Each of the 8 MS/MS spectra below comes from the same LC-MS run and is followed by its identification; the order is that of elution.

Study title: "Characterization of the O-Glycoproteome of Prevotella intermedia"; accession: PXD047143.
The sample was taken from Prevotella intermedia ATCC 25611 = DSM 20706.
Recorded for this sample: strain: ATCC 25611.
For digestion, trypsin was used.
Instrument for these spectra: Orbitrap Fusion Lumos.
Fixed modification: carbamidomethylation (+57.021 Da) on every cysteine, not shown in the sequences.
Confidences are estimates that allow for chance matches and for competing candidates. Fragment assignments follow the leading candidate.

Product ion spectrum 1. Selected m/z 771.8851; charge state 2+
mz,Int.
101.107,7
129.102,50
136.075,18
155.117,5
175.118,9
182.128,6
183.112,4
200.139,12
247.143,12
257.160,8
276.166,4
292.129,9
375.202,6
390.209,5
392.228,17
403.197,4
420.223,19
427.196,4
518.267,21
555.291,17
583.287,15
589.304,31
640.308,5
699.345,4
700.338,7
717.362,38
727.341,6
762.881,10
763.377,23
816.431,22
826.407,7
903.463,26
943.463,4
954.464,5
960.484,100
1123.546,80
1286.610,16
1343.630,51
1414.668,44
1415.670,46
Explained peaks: 175.118 -> y1 | 276.166 -> y2 | 390.209 -> y3 | 518.267 -> y5 | 589.304 -> y6 | 717.362 -> y7 | 816.431 -> y8 | 903.463 -> y9 | 960.484 -> y10 | 1123.546 -> y11 | 1286.610 -> y12 | 1343.630 -> y13 | 1414.668 -> y14 | 200.139 -> b2 | 257.160 -> b3 | 420.223 -> b4 | 583.287 -> b5 | 640.308 -> b6 | 727.341 -> b7 | 826.407 -> b8 | 954.464 -> b9 | 699.345 -> y7-H2O | 700.338 -> y7-NH3 | 943.463 -> y10-NH3 | 182.128 -> b2-H2O | 183.112 -> b2-NH3 | 403.197 -> b4-NH3 | 101.107 -> a1 | 392.228 -> a4 | 555.291 -> a5 | 762.881 -> precursor-H2O++ | 763.377 -> precursor-NH3++ | 292.129 -> int(AGY) | 136.075 -> Y immonium | 1415.670 -> y14 M+1
Candidates, best first:
#1 KAGYYGSVQAGANTR, 0.99

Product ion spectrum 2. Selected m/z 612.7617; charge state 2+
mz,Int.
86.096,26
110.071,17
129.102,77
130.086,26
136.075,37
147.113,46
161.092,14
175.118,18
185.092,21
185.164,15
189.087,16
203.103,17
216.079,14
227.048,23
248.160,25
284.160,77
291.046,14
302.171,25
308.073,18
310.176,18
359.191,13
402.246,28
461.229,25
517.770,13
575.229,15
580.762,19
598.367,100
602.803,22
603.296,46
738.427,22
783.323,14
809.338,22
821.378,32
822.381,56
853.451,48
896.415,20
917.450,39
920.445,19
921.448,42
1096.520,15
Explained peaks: 175.118 -> y1 | 402.246 -> y3 | 598.367 -> y5 | 917.450 -> y8 | 308.073 -> b2 | 738.427 -> y7-CH4SO | 853.451 -> y8-CH4SO | 580.762 -> precursor-CH4SO++ | 86.096 -> L/I immonium
Candidates, best first:
#1 CM(ox)DGM(ox)PVNIR, 0.90

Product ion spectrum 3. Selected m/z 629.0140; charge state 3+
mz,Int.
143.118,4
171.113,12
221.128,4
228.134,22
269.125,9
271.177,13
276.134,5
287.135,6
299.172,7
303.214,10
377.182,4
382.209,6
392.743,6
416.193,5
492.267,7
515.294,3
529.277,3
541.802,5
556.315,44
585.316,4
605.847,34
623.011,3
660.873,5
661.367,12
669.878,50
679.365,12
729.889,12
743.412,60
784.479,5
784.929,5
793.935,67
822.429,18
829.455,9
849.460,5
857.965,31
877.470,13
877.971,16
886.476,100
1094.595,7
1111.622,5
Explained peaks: 303.214 -> y2 | 515.294 -> y4 | 784.479 -> y6 | 392.743 -> y6++ | 1111.622 -> y9 | 556.315 -> y9++ | 605.847 -> y10++ | 669.878 -> y11++ | 743.412 -> y12++ | 793.935 -> y13++ | 829.455 -> y14++ | 857.965 -> y15++ | 886.476 -> y16++ | 171.113 -> b2 | 228.134 -> b3 | 299.172 -> b4 | 1094.595 -> y9-NH3 | 660.873 -> y11-H2O++ | 661.367 -> y11-NH3++ | 784.929 -> y13-H2O++ | 849.460 -> y15-NH3++ | 877.470 -> y16-H2O++ | 877.971 -> y16-NH3++ | 382.209 -> b5-H2O | 529.277 -> b6-H2O | 143.118 -> a2 | 271.177 -> a4 | 623.011 -> precursor-H2O+++ | 276.134 -> int(FQ) | 287.135 -> int(GGAT) | 377.182 -> int(TFQ)
Candidates, best first:
#1 IGGATFQVPTEIRPDRK, 0.99

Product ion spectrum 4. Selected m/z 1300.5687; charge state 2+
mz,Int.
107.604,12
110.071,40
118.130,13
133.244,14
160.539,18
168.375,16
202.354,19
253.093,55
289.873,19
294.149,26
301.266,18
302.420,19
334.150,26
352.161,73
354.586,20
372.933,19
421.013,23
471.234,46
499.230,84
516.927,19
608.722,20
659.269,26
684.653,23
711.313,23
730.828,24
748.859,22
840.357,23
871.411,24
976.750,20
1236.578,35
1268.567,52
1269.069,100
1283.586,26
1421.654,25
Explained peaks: 294.149 -> y2 | 659.269 -> y5 | 253.093 -> b2 | 352.161 -> b3 | 499.230 -> b4 | 711.313 -> b6 | 840.357 -> b7 | 1421.654 -> y12-CH4SO | 334.150 -> b3-H2O | 471.234 -> a4 | 1268.567 -> precursor-CH4SO++ | 110.071 -> H immonium | 1269.069 -> precursor-CH4SO++ M+1
Candidates, best first:
#1 HDVFPDEM(ox)KTSQAYYIDSYM(ox)K, 0.90

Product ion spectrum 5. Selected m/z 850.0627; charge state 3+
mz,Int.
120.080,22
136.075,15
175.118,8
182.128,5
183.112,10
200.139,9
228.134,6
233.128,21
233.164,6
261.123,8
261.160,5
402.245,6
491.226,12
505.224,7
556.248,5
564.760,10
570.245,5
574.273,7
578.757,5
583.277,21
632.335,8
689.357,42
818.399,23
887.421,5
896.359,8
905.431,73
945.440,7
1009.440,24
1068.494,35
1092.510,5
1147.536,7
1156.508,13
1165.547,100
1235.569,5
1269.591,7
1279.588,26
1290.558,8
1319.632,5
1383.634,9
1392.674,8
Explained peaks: 175.118 -> y1 | 402.245 -> y3 | 632.335 -> y5 | 689.357 -> y6 | 818.399 -> y7 | 905.431 -> y8 | 1068.494 -> y9 | 1165.547 -> y10 | 583.277 -> y10++ | 1279.588 -> y11 | 1392.674 -> y12 | 896.359 -> b8 | 1009.440 -> b9 | 505.224 -> b9++ | 1156.508 -> b10 | 578.757 -> b10++ | 1269.591 -> b11 | 1383.634 -> b12 | 887.421 -> y8-H2O | 1147.536 -> y10-H2O | 574.273 -> y10-H2O++ | 945.440 -> b9-CH4SO | 1092.510 -> b10-CH4SO | 570.245 -> b10-NH3++ | 1319.632 -> b12-CH4SO | 200.139 -> int(NL-CO) | 228.134 -> int(NL) | 233.128 -> int(PY-CO) | 233.164 -> int(LF-CO) | 261.123 -> int(PY) | 261.160 -> int(LF) | 120.080 -> F immonium | 136.075 -> Y immonium
Candidates, best first:
#1 YGGNM(ox)KDNLFLNPYSEGTENIR, 0.99

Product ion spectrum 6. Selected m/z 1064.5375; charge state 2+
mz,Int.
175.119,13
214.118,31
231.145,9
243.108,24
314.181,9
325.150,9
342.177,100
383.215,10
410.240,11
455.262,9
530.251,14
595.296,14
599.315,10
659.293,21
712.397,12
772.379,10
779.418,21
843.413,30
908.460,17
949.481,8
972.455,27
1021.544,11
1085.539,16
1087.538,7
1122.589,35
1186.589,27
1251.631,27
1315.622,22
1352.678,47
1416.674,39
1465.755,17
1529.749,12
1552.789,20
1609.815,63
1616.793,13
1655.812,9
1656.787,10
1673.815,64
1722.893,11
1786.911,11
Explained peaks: 175.119 -> y1 | 383.215 -> y3 | 530.251 -> y4 | 659.293 -> y5 | 772.379 -> y6 | 843.413 -> y7 | 972.455 -> y8 | 1085.539 -> y9 | 1186.589 -> y10 | 1315.622 -> y11 | 1416.674 -> y12 | 1529.749 -> y13 | 1616.793 -> y14 | 1673.815 -> y15 | 1786.911 -> y16 | 214.118 -> b2 | 342.177 -> b3 | 455.262 -> b4 | 599.315 -> b6 | 712.397 -> b7 | 595.296 -> y5-CH4SO | 779.418 -> y7-CH4SO | 908.460 -> y8-CH4SO | 1021.544 -> y9-CH4SO | 1122.589 -> y10-CH4SO | 1251.631 -> y11-CH4SO | 1352.678 -> y12-CH4SO | 1465.755 -> y13-CH4SO | 1552.789 -> y14-CH4SO | 1609.815 -> y15-CH4SO | 1655.812 -> y15-H2O | 1656.787 -> y15-NH3 | 1722.893 -> y16-CH4SO | 325.150 -> b3-NH3 | 314.181 -> a3 | 243.108 -> int(NQ)
Candidates, best first:
#1 VNQIGSLTETLEAIEM(ox)AHR, 0.99

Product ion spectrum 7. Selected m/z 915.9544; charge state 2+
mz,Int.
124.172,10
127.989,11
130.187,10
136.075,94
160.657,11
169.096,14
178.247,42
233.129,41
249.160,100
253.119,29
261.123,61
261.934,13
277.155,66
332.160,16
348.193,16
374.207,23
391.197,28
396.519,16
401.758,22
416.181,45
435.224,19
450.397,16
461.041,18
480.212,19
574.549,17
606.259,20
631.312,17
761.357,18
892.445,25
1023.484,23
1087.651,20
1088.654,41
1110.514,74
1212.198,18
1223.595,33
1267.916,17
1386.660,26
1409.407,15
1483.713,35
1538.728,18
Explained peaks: 480.212 -> y4 | 892.445 -> y8 | 1023.484 -> y9 | 1110.514 -> y10 | 1223.595 -> y11 | 1386.660 -> y12 | 1483.713 -> y13 | 277.155 -> b2 | 348.193 -> b3 | 261.123 -> y2-NH3 | 761.357 -> y7-H2O | 249.160 -> a2 | 169.096 -> int(AP) | 332.160 -> int(APY) | 374.207 -> int(PYI) | 136.075 -> Y immonium
Candidates, best first:
#1 YIAPYISMIEAVDSMK, 0.99

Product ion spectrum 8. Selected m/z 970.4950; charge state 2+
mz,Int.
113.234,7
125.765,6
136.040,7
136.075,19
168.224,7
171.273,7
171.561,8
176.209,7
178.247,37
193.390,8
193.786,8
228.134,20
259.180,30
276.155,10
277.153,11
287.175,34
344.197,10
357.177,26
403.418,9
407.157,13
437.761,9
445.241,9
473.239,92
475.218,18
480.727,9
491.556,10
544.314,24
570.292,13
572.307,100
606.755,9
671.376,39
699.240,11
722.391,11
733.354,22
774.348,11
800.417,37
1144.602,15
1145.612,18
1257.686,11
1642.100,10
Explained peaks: 276.155 -> y2 | 570.292 -> y4 | 733.354 -> y5 | 1144.602 -> y9 | 1257.686 -> y10 | 228.134 -> b2 | 357.177 -> b3 | 136.075 -> Y immonium | 1145.612 -> y9 M+1
Candidates, best first:
#1 LNEYYIGQLIYFFEK, 0.99